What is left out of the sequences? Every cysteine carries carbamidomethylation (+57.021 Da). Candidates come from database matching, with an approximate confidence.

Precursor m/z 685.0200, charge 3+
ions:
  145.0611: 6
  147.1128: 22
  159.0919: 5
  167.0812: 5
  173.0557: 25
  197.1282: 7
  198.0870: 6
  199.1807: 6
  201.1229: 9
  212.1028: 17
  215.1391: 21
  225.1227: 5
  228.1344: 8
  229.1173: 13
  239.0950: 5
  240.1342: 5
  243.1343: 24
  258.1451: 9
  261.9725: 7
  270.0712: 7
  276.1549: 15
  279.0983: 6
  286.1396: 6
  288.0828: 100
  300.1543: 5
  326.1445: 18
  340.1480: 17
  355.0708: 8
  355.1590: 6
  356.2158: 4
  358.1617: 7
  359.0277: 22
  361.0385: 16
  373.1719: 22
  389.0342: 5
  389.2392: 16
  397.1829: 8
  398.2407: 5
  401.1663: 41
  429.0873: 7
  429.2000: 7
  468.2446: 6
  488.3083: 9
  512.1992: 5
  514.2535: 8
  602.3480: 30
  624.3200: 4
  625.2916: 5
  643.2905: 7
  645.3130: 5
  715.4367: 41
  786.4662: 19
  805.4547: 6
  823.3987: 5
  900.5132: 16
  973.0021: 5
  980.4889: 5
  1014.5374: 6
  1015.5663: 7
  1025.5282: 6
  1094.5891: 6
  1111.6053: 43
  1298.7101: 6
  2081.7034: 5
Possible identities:
1) DGDLIELDAPNNALNVLEK - 0.99
Elemental formula: C88H145N23O33 | Precursor mass error: +0.3 ppm | Backbone bonds with an ion: 14 of 18 | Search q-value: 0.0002 | From protein: Phosphogluconate dehydratase (edd, P56111) | Measured neutral mass: 2052.038 Da | Residues whose order the peaks leave open: D1-G2, L7-A9, P10-N11
Matched peaks:
a2+: 145.0611
y1+: 147.1128
b2+: 173.0557
int. DL-CO: 201.1229
int. PN: 212.1028
int. IE-CO: 215.1391
int. IE-H2O: 225.1227
int. LN: 228.1344
int. DL: 229.1173
int. IE: 243.1343
y2-H2O+: 258.1451
b3-H2O+: 270.0712
y2+: 276.1549
int. GDL: 286.1396
b3+: 288.0828
int. LDA: 300.1543
int. PNN: 326.1445
int. ELD-H2O: 340.1480
int. LIE: 356.2158
int. ELD: 358.1617
a4+: 373.1719
y3+: 389.2392
int. APNN: 397.1829
int. ALNV: 398.2407
b4+: 401.1663
int. ELDA: 429.2000
y4+: 488.3083
b5+: 514.2535
y5+: 602.3480
b6+: 643.2905
y6+: 715.4367
y7+: 786.4662
y8+: 900.5132
y10-NH3+: 1094.5891
y10+: 1111.6053

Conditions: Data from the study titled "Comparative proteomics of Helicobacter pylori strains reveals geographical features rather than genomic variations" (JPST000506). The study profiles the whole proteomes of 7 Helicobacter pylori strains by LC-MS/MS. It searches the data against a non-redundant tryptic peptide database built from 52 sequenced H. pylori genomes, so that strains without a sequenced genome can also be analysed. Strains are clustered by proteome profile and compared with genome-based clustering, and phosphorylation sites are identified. Sample conditions: organism: Helicobacter pylori. The proteins underwent trypsin digestion.